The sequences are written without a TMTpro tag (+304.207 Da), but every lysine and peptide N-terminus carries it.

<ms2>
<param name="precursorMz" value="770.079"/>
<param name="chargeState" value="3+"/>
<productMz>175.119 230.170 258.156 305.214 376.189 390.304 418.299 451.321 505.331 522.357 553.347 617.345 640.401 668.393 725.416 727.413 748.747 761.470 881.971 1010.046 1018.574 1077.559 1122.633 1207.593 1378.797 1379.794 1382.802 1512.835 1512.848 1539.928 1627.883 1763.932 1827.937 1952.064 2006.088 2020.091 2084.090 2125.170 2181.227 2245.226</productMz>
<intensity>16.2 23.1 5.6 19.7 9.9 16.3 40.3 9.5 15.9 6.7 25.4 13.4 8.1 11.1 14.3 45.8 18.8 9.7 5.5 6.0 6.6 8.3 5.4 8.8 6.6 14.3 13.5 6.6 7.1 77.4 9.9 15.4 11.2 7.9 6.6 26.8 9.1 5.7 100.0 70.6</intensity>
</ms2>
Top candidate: LSYGPEEKDM(+15.99)IVM(+15.99)R
Match probability: 99%
PTMs: oxidation on M10 and oxidation on M13 | Monoisotopic mass: 2307.2100 Da | Share of listed intensity explained: 27% | Bond coverage: 7 of 13 | Protein: Alpha-aminoadipic semialdehyde synthase, mitochondrial (Aass, Q99K67) | Species: Mus musculus | Precursor neutral mass: 2307.215 Da
Fragment assignments: y1 = 175.119, b1 = 418.299, b2 = 505.331, b3 = 668.393, b4 = 725.416, b8 = 1512.848, b9 = 1627.883, y2-CH4SO = 258.156, y5-CH4SO = 617.345, a1 = 390.304, a3 = 640.401, p-CH4SO^3 = 748.747, cleaved tag = 305.214

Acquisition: Sample from Mus musculus. Protein cleavage by trypsin. Instrument used: Orbitrap Fusion Lumos.